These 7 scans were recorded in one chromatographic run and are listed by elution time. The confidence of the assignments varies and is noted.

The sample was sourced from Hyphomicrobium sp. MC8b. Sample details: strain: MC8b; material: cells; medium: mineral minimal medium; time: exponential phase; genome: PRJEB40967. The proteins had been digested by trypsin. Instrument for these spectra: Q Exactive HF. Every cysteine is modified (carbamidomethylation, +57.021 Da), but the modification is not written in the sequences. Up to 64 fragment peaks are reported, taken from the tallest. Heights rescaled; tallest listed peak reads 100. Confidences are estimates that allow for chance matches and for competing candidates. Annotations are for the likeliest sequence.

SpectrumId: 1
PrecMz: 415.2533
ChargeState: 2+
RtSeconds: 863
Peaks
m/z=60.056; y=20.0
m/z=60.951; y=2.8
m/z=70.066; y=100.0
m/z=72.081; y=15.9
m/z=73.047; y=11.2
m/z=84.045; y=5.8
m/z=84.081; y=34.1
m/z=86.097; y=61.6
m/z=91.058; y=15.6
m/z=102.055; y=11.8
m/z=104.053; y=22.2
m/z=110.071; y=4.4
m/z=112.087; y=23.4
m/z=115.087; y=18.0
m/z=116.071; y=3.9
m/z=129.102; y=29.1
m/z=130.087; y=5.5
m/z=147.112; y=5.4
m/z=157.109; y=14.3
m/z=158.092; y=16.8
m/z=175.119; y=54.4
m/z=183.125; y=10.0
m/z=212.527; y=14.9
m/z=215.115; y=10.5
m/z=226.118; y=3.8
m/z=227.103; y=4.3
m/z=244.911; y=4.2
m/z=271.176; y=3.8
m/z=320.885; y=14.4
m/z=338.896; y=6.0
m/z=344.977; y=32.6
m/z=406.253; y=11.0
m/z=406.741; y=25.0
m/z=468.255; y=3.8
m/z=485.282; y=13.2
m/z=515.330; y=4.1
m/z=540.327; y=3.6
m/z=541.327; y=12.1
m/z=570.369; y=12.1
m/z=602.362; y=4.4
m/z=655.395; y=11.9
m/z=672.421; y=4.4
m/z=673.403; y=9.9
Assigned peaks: y1+ +R = 175.119 | y5+ = 515.330 | y6+ +S = 602.362 | y7+ +A = 673.403 | b5+ = 485.282 | y1-H2O+ = 157.109 | y1-NH3+ = 158.092 | y2-NH3+ = 215.115 | b5-NH3+ = 468.255 | parent-NH3++ = 406.741 | imm. L/I = 86.097 | imm. R-NH3 = 112.087
Proposed peptides:
#1 RASIGIGR | 0.85
#2 RAEGKLR | 0.10
The evidence is split between these peptides.

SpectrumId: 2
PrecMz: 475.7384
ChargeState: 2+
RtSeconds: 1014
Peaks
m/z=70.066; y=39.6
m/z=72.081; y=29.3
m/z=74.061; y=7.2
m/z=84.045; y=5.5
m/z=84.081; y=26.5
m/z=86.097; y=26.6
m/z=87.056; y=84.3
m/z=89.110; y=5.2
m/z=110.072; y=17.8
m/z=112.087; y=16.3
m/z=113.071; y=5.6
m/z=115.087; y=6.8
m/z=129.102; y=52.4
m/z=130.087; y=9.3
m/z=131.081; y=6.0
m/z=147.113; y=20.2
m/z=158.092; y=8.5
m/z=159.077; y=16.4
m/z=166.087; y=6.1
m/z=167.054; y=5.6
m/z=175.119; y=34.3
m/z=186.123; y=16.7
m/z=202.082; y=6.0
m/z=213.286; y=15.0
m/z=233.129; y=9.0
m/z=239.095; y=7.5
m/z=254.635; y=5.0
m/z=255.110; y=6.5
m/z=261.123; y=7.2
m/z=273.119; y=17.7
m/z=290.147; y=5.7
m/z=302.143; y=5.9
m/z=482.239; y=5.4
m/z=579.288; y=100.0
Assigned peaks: nothing assigned
Proposed peptides: no reliable match

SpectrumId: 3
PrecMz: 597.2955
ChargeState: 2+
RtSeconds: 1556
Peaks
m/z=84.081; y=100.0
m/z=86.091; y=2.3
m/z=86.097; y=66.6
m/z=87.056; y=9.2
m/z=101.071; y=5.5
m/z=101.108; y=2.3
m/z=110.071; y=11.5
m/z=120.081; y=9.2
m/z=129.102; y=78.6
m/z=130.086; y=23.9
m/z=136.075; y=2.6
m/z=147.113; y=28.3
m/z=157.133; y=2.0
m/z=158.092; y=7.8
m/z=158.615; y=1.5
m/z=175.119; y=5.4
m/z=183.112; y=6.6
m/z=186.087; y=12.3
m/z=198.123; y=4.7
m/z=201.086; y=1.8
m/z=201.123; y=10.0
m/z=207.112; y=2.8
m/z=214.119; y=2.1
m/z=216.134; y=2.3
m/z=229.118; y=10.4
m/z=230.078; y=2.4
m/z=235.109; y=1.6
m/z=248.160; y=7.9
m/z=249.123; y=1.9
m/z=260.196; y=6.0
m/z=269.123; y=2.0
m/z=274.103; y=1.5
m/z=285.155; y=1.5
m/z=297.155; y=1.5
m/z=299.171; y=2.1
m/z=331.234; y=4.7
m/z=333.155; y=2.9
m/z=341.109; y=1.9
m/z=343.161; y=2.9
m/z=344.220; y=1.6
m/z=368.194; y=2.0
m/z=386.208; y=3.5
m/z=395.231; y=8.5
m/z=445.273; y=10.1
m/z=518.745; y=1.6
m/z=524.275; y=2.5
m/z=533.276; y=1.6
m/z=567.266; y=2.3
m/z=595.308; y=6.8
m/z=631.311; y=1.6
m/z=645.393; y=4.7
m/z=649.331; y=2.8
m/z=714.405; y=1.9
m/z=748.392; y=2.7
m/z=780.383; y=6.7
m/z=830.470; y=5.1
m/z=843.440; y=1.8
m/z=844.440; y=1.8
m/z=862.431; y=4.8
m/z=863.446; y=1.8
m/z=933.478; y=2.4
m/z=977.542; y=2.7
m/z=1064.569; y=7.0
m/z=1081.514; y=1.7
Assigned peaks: nothing assigned
Proposed peptides: no peptide assigned

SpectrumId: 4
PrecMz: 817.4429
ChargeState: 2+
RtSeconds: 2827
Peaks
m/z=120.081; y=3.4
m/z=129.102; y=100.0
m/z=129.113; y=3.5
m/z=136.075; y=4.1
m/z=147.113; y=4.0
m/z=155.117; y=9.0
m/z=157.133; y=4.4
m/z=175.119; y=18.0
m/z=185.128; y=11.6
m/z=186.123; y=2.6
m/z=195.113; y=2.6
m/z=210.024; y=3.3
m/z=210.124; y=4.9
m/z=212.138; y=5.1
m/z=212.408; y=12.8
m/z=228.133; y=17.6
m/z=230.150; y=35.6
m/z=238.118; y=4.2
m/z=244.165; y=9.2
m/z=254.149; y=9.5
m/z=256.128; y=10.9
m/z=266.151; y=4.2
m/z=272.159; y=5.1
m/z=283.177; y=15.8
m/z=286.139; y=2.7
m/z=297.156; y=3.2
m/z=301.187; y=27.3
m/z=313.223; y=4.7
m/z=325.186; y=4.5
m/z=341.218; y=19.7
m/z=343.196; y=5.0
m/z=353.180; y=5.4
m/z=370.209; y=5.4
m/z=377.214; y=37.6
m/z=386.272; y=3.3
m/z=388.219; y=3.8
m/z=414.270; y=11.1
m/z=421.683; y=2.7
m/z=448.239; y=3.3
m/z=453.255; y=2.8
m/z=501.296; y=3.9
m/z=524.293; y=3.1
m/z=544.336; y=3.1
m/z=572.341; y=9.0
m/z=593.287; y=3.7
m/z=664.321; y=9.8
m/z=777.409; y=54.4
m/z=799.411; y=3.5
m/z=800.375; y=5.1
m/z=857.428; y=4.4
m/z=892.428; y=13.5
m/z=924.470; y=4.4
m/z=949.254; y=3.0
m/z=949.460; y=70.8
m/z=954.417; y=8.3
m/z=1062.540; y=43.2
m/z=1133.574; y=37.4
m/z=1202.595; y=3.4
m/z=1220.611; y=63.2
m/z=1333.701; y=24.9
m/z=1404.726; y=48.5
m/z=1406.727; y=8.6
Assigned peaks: nothing assigned
Proposed peptides: unknown

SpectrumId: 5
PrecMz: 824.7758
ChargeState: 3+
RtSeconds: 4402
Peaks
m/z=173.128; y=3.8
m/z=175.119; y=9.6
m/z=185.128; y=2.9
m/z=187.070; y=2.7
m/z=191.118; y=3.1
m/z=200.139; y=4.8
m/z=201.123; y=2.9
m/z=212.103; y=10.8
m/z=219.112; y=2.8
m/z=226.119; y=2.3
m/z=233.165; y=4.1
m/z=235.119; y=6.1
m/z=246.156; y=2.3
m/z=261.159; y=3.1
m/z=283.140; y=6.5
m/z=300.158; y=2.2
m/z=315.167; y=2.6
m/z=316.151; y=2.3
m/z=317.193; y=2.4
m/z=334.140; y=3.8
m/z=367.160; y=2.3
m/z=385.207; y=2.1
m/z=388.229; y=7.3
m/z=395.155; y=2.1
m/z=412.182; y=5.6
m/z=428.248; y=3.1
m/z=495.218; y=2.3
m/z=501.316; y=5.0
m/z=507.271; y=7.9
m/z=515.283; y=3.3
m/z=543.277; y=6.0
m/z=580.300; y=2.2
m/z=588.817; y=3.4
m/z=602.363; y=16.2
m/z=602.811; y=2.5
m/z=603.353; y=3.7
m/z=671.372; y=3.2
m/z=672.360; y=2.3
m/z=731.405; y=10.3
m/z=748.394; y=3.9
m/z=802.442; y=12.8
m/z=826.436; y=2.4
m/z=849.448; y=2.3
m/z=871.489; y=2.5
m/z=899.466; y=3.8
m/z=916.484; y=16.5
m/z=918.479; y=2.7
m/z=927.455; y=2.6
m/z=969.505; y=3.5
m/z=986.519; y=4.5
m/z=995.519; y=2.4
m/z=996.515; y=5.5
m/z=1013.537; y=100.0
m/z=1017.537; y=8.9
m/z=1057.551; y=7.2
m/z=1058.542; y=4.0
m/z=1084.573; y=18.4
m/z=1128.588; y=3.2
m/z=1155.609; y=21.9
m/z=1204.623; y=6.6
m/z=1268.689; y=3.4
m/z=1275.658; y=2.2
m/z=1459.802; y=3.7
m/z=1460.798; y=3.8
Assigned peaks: nothing assigned
Proposed peptides: no confident match

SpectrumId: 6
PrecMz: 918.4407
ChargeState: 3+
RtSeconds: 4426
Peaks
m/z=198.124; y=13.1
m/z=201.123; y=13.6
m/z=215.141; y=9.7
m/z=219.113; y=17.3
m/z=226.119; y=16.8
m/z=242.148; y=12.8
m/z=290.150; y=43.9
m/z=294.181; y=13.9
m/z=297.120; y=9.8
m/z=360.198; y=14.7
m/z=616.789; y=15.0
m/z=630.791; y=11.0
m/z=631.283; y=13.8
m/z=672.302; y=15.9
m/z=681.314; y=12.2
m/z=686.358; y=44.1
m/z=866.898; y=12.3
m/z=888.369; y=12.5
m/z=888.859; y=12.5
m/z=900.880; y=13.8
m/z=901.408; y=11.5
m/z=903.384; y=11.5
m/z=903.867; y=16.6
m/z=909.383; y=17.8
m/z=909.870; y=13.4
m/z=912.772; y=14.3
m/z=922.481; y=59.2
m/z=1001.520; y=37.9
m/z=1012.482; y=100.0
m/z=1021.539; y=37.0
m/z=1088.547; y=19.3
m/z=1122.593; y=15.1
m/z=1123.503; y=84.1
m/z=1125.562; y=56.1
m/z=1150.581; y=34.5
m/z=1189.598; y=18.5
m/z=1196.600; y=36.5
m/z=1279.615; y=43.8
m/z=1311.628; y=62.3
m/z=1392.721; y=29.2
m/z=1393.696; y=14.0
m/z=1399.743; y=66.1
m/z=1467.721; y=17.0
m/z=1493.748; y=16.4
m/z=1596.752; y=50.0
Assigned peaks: y8+ = 922.481 | y9+ +V = 1021.539 | y10+ +E = 1150.581 | y11+ +E = 1279.615 | y12+ +L = 1392.721 | y13+ +T = 1493.748 | y23++ = 1311.628 | b10+ = 1123.503 | b11++ +H = 630.791 | b12++ +T = 681.314 | b15++ +LEE = 866.898 | y6-H2O++ = 360.198 | b12-H2O++ = 672.302 | parent-NH3+++ = 912.772
Proposed peptides:
#1 MRFGIGMNTDHTLEEVGQQFSVTR | 0.90

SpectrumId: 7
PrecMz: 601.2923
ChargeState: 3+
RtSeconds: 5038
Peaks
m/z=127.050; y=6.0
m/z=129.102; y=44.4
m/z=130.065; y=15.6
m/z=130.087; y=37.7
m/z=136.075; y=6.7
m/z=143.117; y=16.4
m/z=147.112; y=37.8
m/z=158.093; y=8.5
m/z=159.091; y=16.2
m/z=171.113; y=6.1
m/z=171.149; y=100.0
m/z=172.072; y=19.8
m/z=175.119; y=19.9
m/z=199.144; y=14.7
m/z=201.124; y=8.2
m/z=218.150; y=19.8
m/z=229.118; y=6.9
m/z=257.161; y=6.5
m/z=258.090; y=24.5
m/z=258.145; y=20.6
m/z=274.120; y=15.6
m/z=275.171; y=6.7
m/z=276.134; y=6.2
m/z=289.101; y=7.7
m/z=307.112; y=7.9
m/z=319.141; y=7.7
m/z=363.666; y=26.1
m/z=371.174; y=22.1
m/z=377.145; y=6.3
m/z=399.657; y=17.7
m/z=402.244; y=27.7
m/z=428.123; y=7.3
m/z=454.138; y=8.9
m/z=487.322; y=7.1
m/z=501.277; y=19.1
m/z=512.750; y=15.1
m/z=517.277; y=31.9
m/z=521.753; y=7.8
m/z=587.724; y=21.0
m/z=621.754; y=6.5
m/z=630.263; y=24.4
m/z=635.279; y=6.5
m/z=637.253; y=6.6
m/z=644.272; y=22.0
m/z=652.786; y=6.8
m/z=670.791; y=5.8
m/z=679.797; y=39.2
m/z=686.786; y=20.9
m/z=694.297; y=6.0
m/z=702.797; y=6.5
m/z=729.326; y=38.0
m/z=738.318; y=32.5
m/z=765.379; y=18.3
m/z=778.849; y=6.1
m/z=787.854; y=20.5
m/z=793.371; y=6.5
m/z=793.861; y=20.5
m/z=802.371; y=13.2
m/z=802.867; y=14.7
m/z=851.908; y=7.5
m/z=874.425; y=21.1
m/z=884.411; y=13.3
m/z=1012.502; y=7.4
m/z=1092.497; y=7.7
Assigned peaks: nothing assigned
Proposed peptides: unidentified